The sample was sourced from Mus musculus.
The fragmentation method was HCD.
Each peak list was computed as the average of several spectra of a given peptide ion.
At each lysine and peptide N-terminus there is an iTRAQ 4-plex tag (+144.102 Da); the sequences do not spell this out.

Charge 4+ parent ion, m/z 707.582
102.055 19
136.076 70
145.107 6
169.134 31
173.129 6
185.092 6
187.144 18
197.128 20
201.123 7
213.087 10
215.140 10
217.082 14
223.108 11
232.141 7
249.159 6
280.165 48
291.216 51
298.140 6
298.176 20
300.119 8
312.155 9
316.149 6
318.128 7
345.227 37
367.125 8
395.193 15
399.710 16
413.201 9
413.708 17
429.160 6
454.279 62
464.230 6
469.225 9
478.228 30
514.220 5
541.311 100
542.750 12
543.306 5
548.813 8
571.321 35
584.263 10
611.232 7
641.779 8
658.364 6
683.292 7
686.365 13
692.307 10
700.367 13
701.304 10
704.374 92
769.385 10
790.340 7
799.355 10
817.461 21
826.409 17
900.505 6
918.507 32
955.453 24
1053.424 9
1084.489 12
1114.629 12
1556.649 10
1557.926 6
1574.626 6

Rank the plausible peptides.
SLPEES(ph)GEETDTVDPVTLYSYK
Posterior probability: 99%

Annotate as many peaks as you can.
- 102.06: Imm-E
- 136.08: Imm-Y
- 145.11: whole tag
- 169.13: int. PV-CO
- 173.13: int. TV-CO
- 185.09: int. DP-CO
- 187.14: int. TL-CO
- 197.13: int. PV
- 201.12: int. TV
- 213.09: int. DP
- 215.14: int. TL
- 217.08: int. TD
- 232.14: b1+
- 280.17: int. PVT-H2O
- 291.22: y1+
- 298.14: int. DTV-H2O
- 298.18: int. PVT
- 300.12: int. TDT-H2O
- 312.16: int. VDP
- 316.15: int. DTV
- 318.13: int. TDT
- 345.23: b2+
- 413.20: int. TVDP
- 454.28: y2+
- 469.23: int. LPEE
- 541.31: y3+
- 548.81: y8-H2O++
- 571.32: b4+
- 686.37: y4-H2O+
- 700.37: b5+
- 704.37: y4+
- 769.39: b6-H3PO4+
- 817.46: y5+
- 826.41: b7-H3PO4+
- 900.51: y6-H2O+
- 918.51: y6+
- 955.45: b8-H3PO4+
- 1053.42: b8+
- 1084.49: b9-H3PO4+
- 1114.63: y8+